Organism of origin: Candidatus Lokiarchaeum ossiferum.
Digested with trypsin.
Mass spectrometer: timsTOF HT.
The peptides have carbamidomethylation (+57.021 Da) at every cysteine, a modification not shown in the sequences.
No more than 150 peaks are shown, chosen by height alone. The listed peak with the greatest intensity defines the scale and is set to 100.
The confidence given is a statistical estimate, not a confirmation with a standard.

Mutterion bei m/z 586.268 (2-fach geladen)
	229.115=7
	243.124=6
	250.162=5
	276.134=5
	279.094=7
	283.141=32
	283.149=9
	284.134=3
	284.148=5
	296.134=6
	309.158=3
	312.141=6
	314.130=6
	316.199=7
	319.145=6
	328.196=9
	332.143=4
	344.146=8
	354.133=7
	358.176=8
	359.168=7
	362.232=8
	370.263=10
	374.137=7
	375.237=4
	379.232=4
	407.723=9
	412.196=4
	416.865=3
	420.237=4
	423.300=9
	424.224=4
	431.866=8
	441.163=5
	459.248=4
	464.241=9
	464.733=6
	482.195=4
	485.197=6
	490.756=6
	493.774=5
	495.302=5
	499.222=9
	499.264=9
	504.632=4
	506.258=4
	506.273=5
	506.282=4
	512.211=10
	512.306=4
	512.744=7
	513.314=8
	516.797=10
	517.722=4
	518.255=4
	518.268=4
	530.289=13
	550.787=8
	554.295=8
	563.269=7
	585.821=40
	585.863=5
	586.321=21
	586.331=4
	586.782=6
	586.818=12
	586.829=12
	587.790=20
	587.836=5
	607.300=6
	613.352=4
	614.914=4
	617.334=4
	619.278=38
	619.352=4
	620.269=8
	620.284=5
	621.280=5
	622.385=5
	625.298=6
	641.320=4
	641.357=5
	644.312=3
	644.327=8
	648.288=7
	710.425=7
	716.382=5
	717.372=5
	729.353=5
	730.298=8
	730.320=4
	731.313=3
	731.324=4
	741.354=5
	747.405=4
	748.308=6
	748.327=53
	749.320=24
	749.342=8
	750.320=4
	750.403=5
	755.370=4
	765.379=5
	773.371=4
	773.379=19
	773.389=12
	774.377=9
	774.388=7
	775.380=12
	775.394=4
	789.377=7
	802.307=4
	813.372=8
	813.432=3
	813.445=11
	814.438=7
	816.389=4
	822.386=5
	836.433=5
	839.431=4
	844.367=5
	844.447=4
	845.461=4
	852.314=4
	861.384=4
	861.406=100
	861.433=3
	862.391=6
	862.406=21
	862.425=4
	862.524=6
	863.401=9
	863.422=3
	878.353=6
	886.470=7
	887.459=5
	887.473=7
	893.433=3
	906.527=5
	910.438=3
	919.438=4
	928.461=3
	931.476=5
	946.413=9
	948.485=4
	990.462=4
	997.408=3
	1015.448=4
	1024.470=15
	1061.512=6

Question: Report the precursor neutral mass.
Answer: In daltons, 1170.521, from (m/z − 1.00728) × 2.

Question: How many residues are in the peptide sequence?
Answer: Peptide length = 9 residues.

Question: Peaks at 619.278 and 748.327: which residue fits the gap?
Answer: Observed difference: 129.049. Matching residue: glutamate (E). Residue mass: 129.043.

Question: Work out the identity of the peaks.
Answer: a2 283.141; b3 424.224; y8++ 512.744; y5 619.278; y5 13C 620.284; y6-H2O 730.320; y6 748.327; y7-NH3 844.367; y7 861.406; y7 13C 862.406; y8 1024.470

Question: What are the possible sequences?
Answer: FYLEDNQSR, probability 98%

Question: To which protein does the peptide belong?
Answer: FHA domain-containing protein (NEF87_001400, A0ABY6HNN0), residues 184 to 192.